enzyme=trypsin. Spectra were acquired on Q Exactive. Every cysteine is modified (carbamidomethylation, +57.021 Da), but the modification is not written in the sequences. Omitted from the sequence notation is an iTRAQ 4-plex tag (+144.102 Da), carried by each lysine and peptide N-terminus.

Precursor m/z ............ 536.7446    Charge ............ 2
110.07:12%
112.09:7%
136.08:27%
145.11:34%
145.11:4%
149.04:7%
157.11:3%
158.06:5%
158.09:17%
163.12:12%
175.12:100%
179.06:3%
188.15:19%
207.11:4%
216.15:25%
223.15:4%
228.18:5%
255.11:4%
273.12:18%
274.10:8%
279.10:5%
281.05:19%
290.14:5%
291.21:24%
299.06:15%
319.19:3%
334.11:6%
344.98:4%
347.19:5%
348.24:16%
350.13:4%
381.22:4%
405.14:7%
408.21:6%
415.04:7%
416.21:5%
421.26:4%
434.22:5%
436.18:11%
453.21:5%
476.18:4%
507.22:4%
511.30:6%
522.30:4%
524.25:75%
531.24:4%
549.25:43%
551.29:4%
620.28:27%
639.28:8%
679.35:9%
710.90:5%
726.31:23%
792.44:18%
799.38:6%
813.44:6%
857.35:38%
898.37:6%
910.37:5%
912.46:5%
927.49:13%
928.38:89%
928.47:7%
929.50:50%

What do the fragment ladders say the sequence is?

Precursor at m/z 536.7446 and 2+, hence neutral mass 1071.475 Da.

From a start of water plus a proton (19.018), the y ions read from the C-terminal end:
y1 175.12: +156.10 = R
y2 290.14: +115.02 = D
y3 453.21: +163.07 = Y
y4 524.25: +71.04 = A
y5 639.28: +115.03 = D
y6 726.31: +87.03 = S
y7 857.35: +131.04 = M
Intact peptide (MH+) less the final y ion: 215.13 = A with the terminal +144.10

Here is the b series, read from the N-terminus and starting from a proton (1.007):
b1 216.15: +215.14 = A with the terminal +144.10
b2 347.19: +131.04 = M
b3 434.22: +87.03 = S
b4 549.25: +115.03 = D
b5 620.28: +71.03 = A
b7 898.37: +278.09 = a gap that could be D + Y, or F + M, or M + M(+15.99)
The last b ion falls 156.10 short of MH+ minus water, which corresponds to R

So the match is AMSDAYDR, and its mass works out to 1071.478 Da.

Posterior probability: 99%
Ions assigned: 112.09 immonium R-NH3, 136.08 immonium Y, 145.11 cleaved tag, 157.11 y1-H2O, 158.09 y1-NH3, 175.12 y1, 188.15 a1, 216.15 b1, 273.12 y2-NH3, 274.10 internal SDA, 279.10 internal YD, 290.14 y2, 319.19 a2, 334.11 internal MSD, 347.19 b2, 350.13 internal DAY, 405.14 internal MSDA, 416.21 b3-H2O, 434.22 b3, 436.18 y3-NH3, 453.21 y3, 507.22 y4-NH3, 524.25 y4, 531.24 b4-H2O, 549.25 b4, 620.28 b5, 639.28 y5, 726.31 y6, 857.35 y7, 898.37 b7